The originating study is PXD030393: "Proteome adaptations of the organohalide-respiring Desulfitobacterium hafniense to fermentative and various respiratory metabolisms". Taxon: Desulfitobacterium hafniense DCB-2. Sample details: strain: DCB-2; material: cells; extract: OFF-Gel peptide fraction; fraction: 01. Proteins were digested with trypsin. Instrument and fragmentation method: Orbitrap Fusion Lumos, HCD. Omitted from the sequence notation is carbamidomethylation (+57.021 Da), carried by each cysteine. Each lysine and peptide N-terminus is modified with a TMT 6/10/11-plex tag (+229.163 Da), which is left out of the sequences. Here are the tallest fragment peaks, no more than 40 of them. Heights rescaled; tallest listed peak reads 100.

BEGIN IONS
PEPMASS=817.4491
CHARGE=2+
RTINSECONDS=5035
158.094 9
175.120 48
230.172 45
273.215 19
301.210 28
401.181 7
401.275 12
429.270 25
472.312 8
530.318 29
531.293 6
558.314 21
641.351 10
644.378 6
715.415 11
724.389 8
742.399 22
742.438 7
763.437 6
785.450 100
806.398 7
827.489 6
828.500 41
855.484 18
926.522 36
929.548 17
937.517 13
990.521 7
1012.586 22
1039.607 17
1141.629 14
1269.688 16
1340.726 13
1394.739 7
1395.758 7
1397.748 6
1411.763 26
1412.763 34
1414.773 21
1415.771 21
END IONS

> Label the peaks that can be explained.
158.09 -> y1-17 | 175.12 -> y1 | 230.17 -> tag ion | 273.22 -> a1 | 301.21 -> b1 | 401.18 -> y3-17 | 401.28 -> a2 | 429.27 -> b2 | 530.32 -> a3 | 531.29 -> y4 | 558.31 -> b3 | 641.35 -> b4-64 | 644.38 -> y5 | 715.42 -> y6 | 742.40 -> b5-64 | 785.45 -> prec-64^2 | 806.40 -> b5 | 828.50 -> y7 | 855.48 -> b6-64 | 926.52 -> b7-64 | 929.55 -> y8 | 990.52 -> b7 | 1012.59 -> y9-64 | 1039.61 -> b8-64 | 1141.63 -> y10-64 | 1269.69 -> y11-64

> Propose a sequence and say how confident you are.
AQEM(+15.99)TIALLQDR
Confidence: 0.99

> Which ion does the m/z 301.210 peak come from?
Peak at m/z 301.210, assigned b1: the first residue (A), charge 1+.

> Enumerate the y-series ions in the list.
y1, y4, y5, y6, y7 and y8.

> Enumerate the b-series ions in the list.
b1, b2, b3, b5 and b7.

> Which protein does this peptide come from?
Uncharacterized protein (Dhaf_2990, B8FYU0), residues 138 to 149.